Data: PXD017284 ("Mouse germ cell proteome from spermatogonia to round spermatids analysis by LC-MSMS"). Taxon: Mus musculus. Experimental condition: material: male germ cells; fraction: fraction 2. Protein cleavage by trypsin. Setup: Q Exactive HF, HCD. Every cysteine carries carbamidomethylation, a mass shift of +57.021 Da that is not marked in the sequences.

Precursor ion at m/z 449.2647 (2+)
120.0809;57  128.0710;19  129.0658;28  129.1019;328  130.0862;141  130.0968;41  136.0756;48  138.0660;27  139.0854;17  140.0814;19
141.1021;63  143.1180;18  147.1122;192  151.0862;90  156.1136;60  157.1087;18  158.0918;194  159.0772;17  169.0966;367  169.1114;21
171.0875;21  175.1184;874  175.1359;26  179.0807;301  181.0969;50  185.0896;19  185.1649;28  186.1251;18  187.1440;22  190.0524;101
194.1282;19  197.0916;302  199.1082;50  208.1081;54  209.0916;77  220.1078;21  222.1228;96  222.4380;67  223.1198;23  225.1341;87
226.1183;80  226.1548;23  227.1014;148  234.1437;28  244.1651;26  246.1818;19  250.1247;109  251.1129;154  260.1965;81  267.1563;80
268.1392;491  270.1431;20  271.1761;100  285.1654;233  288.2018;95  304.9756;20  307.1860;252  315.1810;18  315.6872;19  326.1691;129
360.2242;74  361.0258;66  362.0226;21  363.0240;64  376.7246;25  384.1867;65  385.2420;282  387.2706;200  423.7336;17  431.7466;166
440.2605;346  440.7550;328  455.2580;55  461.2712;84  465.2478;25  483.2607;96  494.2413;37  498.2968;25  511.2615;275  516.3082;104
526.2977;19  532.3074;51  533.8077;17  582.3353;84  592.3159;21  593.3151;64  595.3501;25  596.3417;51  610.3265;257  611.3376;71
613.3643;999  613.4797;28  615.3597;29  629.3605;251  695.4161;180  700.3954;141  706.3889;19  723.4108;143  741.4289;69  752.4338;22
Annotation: 175.1184 y1 +R, 288.2018 y2 +L, 387.2706 y3 +V, 516.3082 y4 +E, 613.3643 y5 +P, 307.1860 y5^2+, 285.1654 b2 +QR, 511.2615 b4 +PE, 610.3265 b5 +V, 723.4108 b6 +L, 157.1087 y1-H2O, 158.0918 y1-NH3, 271.1761 y2-NH3, 498.2968 y4-H2O, 595.3501 y5-H2O, 596.3417 y5-NH3, 752.4338 y6-NH3, 376.7246 y6-NH3^2+, 267.1563 b2-H2O, 268.1392 b2-NH3, 592.3159 b5-H2O, 706.3889 b6-NH3, 582.3353 a5, 695.4161 a6, 440.2605 p-H2O^2+, 440.7550 p-NH3^2+, 199.1082 int. PE-CO, 209.0916 int. PE-H2O, 227.1014 int. PE, 326.1691 int. PEV
Matches: {"QRPEVLR": "99%"}
PTMs: none
Intensity explained: 53%
Backbone bonds with an ion: 5 of 6
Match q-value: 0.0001
From protein: Bromodomain and WD repeat-containing protein 1 (Brwd1, Q921C3)
Residues: 1520-1526
Taxon: Mus musculus
Precursor neutral mass: 896.515 Da
Residues whose order the peaks leave open: Q1-R2